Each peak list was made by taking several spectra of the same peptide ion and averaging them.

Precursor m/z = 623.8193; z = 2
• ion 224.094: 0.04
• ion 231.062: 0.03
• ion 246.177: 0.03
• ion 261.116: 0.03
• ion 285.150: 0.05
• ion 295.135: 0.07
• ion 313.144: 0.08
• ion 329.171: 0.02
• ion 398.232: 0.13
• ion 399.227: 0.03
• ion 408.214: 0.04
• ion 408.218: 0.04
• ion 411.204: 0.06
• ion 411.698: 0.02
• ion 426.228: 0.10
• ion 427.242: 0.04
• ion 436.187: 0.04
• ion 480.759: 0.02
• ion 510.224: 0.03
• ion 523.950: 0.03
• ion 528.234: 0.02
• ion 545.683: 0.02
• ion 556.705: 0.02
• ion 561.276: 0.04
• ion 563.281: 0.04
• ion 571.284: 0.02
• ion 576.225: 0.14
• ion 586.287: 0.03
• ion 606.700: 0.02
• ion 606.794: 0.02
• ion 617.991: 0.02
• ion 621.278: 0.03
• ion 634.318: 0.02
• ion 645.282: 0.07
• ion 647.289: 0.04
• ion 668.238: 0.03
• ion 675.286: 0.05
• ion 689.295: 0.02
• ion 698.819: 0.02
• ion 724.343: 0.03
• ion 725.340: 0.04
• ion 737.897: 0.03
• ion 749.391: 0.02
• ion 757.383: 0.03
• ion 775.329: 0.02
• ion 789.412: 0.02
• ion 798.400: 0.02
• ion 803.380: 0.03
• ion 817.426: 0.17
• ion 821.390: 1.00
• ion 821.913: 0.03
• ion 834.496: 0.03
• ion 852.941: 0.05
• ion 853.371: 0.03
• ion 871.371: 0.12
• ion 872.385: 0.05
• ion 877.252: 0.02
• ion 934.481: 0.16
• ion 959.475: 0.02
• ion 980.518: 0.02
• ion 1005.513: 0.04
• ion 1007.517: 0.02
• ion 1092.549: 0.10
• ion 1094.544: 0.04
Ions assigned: 821.390 -> y7 | 934.481 -> y8 | 576.225 -> internal PYAED | 398.232 -> a5 | 1092.549 -> y10 | 426.228 -> b5 | 313.144 -> b4 | 295.135 -> b4-H2O | 411.204 -> y7²⁺ | 675.286 -> internal PYAEDV | 285.150 -> a4 | 561.276 -> y5 | 408.218 -> b5-H2O | 224.094 -> b3-H2O | 1005.513 -> y9 | 803.380 -> y7-H2O | 261.116 -> internal PY | 757.383 -> b8 | 586.287 -> y11-H2O²⁺ | 246.177 -> y2 | 724.343 -> y6
First choice: GPSALPYAEDVK [0.99]
Monoisotopic mass: 1245.6241 Da; Explained intensity: 60%; Bonds covered: 8 of 11

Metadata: The sample material stems from Zea mays. Peptides were fragmented with CID.